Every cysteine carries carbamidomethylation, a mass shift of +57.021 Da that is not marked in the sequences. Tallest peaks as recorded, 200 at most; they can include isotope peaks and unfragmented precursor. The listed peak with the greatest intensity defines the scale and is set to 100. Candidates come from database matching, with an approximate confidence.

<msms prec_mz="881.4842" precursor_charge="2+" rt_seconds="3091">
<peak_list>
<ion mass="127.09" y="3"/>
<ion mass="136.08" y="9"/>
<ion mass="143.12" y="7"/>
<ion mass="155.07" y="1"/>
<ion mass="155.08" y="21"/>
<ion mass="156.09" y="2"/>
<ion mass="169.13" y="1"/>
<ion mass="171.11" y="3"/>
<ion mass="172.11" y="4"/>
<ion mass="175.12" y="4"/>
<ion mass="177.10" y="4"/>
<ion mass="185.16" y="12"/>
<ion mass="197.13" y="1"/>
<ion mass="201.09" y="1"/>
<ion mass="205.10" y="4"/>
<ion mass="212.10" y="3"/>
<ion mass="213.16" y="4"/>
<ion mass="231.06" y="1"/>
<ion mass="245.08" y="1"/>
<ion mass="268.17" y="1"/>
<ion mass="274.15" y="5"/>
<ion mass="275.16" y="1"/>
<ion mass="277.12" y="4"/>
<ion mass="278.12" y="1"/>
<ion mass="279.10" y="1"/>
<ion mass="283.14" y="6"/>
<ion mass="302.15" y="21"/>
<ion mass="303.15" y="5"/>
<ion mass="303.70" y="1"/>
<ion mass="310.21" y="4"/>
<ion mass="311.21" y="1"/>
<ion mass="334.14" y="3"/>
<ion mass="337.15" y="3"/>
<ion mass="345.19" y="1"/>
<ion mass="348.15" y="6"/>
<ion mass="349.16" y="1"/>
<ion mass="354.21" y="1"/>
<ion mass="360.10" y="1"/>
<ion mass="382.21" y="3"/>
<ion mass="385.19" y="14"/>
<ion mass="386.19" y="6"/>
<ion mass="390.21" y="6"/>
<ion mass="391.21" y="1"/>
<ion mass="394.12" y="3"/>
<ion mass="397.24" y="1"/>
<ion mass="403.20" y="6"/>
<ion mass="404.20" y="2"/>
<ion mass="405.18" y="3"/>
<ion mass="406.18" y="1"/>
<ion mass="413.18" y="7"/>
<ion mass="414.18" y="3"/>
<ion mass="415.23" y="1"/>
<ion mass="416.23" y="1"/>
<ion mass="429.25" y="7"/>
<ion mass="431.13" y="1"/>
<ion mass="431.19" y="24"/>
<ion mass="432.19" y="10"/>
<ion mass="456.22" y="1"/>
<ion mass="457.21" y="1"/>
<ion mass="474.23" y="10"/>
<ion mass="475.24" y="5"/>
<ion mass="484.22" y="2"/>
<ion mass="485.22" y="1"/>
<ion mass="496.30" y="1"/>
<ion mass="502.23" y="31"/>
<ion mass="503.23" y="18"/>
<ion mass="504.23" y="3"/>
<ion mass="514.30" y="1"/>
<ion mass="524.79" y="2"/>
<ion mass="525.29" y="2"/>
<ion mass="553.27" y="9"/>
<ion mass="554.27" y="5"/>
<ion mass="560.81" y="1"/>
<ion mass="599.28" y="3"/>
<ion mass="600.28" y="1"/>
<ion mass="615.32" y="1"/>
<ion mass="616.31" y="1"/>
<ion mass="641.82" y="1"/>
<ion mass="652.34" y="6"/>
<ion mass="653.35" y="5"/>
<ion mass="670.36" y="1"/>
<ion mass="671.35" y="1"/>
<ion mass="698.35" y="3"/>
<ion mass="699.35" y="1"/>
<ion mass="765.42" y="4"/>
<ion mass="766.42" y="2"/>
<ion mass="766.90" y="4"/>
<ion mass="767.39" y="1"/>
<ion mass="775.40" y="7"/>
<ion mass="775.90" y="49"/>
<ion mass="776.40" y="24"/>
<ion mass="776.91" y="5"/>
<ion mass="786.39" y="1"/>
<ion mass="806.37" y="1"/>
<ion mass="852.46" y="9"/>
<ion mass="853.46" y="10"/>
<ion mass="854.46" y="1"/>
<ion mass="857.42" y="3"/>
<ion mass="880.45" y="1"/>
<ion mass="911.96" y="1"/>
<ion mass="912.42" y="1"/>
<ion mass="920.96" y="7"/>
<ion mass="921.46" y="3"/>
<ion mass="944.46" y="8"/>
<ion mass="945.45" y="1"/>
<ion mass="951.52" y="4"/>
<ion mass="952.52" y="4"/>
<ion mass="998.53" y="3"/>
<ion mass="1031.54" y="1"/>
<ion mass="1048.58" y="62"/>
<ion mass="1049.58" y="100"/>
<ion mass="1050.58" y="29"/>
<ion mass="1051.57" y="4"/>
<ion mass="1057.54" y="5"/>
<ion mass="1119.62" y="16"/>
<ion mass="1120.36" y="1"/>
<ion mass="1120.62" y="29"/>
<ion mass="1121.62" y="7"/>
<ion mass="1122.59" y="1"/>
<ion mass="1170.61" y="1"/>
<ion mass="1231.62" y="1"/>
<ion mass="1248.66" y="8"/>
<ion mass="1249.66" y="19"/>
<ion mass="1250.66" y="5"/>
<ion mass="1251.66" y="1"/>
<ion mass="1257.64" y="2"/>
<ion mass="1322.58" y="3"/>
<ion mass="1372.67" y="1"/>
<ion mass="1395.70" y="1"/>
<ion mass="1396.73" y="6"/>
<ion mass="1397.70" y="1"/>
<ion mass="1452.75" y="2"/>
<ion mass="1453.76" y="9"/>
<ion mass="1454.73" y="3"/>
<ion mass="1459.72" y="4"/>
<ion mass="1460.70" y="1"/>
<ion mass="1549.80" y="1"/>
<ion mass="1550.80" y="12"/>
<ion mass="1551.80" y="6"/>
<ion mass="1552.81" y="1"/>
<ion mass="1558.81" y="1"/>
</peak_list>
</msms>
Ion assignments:
m/z 175.12: y1
m/z 390.21: y3
m/z 553.27: y4
m/z 652.34: y5
m/z 765.42: y6
m/z 852.46: y7
m/z 951.52: y8
m/z 1048.58: y9
m/z 524.79: y9^2
m/z 1119.62: y10
m/z 1248.66: y11
m/z 1395.70: y12
m/z 1452.75: y13
m/z 1549.80: y14
m/z 775.40: y14^2
m/z 213.16: b2
m/z 310.21: b3
m/z 514.30: b5
m/z 1031.54: y9-17
m/z 1231.62: y11-17
m/z 616.31: y11-17^2
m/z 766.90: y14-17^2
m/z 185.16: a2
m/z 268.17: int. APV
m/z 302.15: int. PGF
m/z 334.14: int. GFE
m/z 348.15: int. FEA
m/z 397.24: int. PVSL
m/z 405.18: int. GFEA
m/z 431.19: int. PGFE
m/z 502.23: int. PGFEA
m/z 599.28: int. PGFEAP
m/z 136.08: imm. Y
m/z 349.16: int. FEA+i
m/z 391.21: y3+i
m/z 406.18: int. GFEA+i
m/z 432.19: int. PGFE+i
m/z 503.23: int. PGFEA+i
m/z 525.29: y9^2+i
m/z 554.27: y4+i
m/z 600.28: int. PGFEAP+i
m/z 766.42: y6+i
m/z 952.52: y8+i
Candidate sequences:
#1 LVPGFEAPVSLVYSQR	0.99
PTMs: none
Formula: C82H128N20O23
Theoretical neutral mass: 1760.9461 Da
Precursor mass error: +4.4 ppm
Share of listed intensity explained: 36%
Backbone bonds with an ion: 13 of 15
Order taken from the database: L1-V2, S14-Q15

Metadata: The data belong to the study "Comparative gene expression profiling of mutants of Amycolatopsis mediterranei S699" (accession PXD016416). The sample under study is from Amycolatopsis mediterranei S699. Conditions of this sample: material: cells. Proteins were digested with trypsin. Measurements were performed with Q Exactive as the instrument.